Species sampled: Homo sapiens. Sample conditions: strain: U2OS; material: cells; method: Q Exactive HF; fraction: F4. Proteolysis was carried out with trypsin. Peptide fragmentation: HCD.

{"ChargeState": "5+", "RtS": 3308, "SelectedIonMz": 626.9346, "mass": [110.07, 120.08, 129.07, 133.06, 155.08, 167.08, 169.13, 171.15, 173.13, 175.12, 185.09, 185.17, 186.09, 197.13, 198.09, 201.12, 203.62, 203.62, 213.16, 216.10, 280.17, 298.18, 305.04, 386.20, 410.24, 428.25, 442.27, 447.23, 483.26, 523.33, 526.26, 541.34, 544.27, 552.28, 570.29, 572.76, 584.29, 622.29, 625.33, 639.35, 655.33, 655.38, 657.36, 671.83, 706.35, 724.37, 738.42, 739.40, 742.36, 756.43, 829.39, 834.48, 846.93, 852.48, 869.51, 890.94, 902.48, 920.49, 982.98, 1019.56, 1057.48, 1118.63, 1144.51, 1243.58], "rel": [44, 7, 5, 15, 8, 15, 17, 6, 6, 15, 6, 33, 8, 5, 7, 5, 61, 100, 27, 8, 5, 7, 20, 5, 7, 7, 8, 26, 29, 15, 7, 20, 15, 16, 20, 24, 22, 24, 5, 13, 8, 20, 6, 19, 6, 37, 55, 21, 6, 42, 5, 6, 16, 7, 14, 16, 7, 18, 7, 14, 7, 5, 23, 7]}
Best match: LVNTLNTIPSLGQSPGPVVVSNNSSAHGSQR
Reliability: 99%
PTMs: none | Formula: C132H220N42O46 | Explained intensity: 64% | Bonds covered: 18 of 30 | Protein match: Pogo transposable element with ZNF domain (POGZ, Q7Z3K3) | Residues: 320-350 | Measured neutral mass: 3129.637 Da
Ion assignments: 110.07: imm. H, 155.08: internal PG, 167.08: internal PS-H2O, 169.13: internal PV-CO, 173.13: internal SL-CO, 175.12: y1, 185.09: internal PS, 185.17: a2, 186.09: internal GQ, 197.13: internal PV, 198.09: internal NT-H2O, 201.12: internal SL, 213.16: b2, 216.10: internal NT, 280.17: internal IPS-H2O, 298.18: internal IPS, 386.20: internal SLGQ, 410.24: b4-H2O, 428.25: b4, 442.27: internal LNTI, 447.23: y4, 483.26: internal PSLGQ, 523.33: b5-H2O, 541.34: b5, 570.29: internal PSLGQS, 572.76: y11++, 584.29: y5, 622.29: y12++, 655.33: y6, 655.38: b6, 671.83: y13++, 738.42: b7-H2O, 739.40: b7-NH3, 742.36: y7, 756.43: b7, 829.39: y8, 846.93: y17++, 852.48: b8-NH3, 869.51: b8, 982.98: y20++, 1057.48: y10, 1144.51: y11, 1243.58: y12